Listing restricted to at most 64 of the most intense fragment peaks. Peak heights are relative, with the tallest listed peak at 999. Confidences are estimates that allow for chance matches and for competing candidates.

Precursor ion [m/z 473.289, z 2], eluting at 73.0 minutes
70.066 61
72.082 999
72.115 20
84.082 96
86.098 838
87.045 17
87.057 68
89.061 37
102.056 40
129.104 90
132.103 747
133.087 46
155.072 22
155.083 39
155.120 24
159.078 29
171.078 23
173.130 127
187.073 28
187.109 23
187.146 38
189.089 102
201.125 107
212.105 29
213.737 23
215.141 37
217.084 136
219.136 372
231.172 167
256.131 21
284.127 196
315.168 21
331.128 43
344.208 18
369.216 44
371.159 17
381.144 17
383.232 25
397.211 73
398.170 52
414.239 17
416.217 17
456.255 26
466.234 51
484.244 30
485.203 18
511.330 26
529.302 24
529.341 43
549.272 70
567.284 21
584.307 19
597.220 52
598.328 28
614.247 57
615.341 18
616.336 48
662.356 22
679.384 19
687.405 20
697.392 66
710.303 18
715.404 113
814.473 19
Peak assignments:
132.103: y1
231.172: y2
187.073: b2
315.168: b3
416.217: b4
529.302: b5
616.336: b6
715.404: b7
814.473: b8
598.328: b6-H2O
697.392: b7-H2O
159.078: a2
687.405: a7
173.130: int. IS-CO
187.109: int. SV
187.146: int. TI-CO
201.125: int. IS
215.141: int. TI
72.082: imm(V)
84.082: imm(K-NH3)
86.098: imm(L/I)
102.056: imm(E)
Candidate peptides:
- GEKTISVVL (confidence 90%)
- LSLSQSVVL (confidence 10%)
Another sequence also explains some of the peaks.
Calculated monoisotopic mass: 944.5542 Da; Protein: DNA repair protein XRCC1 (XRCC1, P18887); Residues: 39-47; Taxon: Homo sapiens; Precursor neutral mass: 944.563 Da; Residues whose order the peaks leave open: G1-E2

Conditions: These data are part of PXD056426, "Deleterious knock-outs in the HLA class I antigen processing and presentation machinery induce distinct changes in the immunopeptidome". Source species: Homo sapiens. Sample conditions: strain: HAP1; material: cultured cells; extract: HLA class I immunopeptides (W6/32 immunoprecipitation). No protease step here; the peptides were measured undigested. Instrument = Q Exactive HF; fragmentation = HCD.